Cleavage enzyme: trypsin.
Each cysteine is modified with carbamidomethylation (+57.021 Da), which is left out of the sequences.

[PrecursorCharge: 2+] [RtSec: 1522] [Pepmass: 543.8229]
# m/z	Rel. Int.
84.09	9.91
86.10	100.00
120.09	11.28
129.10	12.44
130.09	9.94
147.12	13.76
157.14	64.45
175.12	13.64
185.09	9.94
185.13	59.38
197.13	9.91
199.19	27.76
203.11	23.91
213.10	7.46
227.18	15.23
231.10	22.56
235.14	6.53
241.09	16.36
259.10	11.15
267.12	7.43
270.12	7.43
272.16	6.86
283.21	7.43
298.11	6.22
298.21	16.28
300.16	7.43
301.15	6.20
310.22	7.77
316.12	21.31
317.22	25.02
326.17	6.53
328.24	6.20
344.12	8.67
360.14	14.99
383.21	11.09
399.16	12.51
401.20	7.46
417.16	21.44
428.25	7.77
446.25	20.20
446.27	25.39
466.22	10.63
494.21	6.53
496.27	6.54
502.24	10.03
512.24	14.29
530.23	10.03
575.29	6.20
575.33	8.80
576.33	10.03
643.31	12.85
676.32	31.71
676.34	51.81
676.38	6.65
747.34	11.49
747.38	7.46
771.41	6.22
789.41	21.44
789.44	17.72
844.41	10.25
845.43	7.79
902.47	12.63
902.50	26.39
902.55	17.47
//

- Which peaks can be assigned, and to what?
  129.10 [y1-H2O], 130.09 [y1-NH3], 147.12 [y1], 157.14 [a2], 185.13 [b2], 298.11 [internal EEG-H2O], 298.21 [b3], 300.16 [internal EGI], 316.12 [internal EEG], 317.22 [y3], 360.14 [internal TEE], 417.16 [internal TEEG], 428.25 [y4-H2O], 446.27 [y4], 575.29 [y5], 676.34 [y6], 771.41 [y7-H2O], 789.44 [y7], 902.50 [y8]

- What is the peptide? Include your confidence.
  1. AILITEEGIK (near certain)

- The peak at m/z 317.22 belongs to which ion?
  The peak at m/z 317.22 is assigned to y3, which represents the last 3 residues (GIK), charge 1+.

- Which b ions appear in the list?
  b2 and b3.

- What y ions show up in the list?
  y1, y3, y4, y5, y6, y7 and y8.

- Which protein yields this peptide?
  Protein translocase subunit SecA (secA, O25475, Helicobacter pylori), residues 267 to 276.